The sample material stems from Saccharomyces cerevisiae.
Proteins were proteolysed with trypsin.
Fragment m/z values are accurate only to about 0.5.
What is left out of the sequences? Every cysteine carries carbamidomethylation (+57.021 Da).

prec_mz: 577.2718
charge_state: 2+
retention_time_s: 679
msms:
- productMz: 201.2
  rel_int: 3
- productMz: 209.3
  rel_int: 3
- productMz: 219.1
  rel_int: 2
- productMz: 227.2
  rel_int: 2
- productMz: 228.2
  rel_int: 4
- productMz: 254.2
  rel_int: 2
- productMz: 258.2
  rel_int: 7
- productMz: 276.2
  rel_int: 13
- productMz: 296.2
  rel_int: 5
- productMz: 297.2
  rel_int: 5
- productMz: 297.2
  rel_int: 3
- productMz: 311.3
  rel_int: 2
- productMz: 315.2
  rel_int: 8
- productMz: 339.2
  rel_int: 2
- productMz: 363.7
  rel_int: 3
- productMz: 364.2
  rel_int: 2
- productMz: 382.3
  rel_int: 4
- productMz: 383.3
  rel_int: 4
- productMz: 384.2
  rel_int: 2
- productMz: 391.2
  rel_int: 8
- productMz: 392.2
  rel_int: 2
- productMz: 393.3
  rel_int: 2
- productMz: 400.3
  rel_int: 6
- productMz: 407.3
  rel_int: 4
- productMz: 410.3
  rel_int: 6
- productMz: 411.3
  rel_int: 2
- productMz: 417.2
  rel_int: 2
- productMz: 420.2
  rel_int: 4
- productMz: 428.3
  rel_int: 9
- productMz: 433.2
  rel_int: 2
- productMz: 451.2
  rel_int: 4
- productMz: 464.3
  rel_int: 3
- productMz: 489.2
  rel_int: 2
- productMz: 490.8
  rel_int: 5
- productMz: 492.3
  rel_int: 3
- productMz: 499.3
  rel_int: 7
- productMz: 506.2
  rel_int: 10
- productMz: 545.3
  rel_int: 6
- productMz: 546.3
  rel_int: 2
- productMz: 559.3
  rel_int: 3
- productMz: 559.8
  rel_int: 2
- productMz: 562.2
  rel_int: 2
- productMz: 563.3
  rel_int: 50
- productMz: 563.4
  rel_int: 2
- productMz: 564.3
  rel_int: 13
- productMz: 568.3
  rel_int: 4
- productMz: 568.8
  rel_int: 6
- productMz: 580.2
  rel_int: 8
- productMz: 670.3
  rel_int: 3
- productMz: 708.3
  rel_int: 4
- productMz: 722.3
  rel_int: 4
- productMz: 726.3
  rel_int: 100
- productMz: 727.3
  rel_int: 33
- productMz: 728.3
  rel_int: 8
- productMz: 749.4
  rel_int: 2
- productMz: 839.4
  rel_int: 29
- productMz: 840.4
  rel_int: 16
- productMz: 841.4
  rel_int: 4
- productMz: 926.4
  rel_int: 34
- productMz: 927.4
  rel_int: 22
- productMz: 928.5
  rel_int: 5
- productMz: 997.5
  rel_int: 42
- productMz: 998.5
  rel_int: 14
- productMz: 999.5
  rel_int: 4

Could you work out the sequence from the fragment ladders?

Precursor m/z 577.2718 at 2+ works out to 1152.529 Da neutral mass.

y series, read from the C-terminus, beginning at water plus a proton (19.018):
y2 276.2: +257.2 = maybe A + W, or C(+57.02) + P, or E + K/Q, or R + T; order not shown
y3 391.2: +115.0 = D
y4 506.2: +115.0 = D
y5 563.3: +57.1 = G
y6 726.3: +163.0 = Y
y7 839.4: +113.1 = L/I
y8 926.4: +87.0 = S
y9 997.5: +71.1 = A
Going from the last y ion to the whole peptide (MH+): 156.0 = maybe R, or G + V; order not shown

In the b series, reading runs from the N-terminus and begins at a proton (1.007):
b ion 228.2: +227.2 = maybe A + R, or K/Q + V, or L/I + N; order not shown
b ion 315.2: +87.0 = S
b ion 428.3: +113.1 = L/I

Together the steps give <gap 156.0>ASLYGDD<gap 257.2>, with each open stretch written as its mass. Mass does not tell L from I, so L stands for either.

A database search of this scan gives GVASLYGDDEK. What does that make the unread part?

GV accounts for the 156.0 gap (calc. 156.090).
EK accounts for the 257.2 gap (calc. 257.138).
Whole peptide: calculated 1152.530 Da, measured 1152.529.

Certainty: confident
Peak assignments: 228.2 [b3], 258.2 [y2-H2O], 276.2 [y2], 315.2 [b4], 363.7 [y6(2+)], 391.2 [y3], 392.2 [y3 13C], 400.3 [a5], 410.3 [b5-H2O], 411.3 [b5-H2O 13C], 420.2 [y7(2+)], 428.3 [b5], 489.2 [y4-NH3], 499.3 [y9(2+)], 506.2 [y4], 545.3 [y5-H2O], 563.3 [y5], 568.3 [precursor-H2O(2+)], 708.3 [y6-H2O], 726.3 [y6], 727.3 [y6 13C], 839.4 [y7], 840.4 [y7 13C], 926.4 [y8], 927.4 [y8 13C], 997.5 [y9], 998.5 [y9 13C]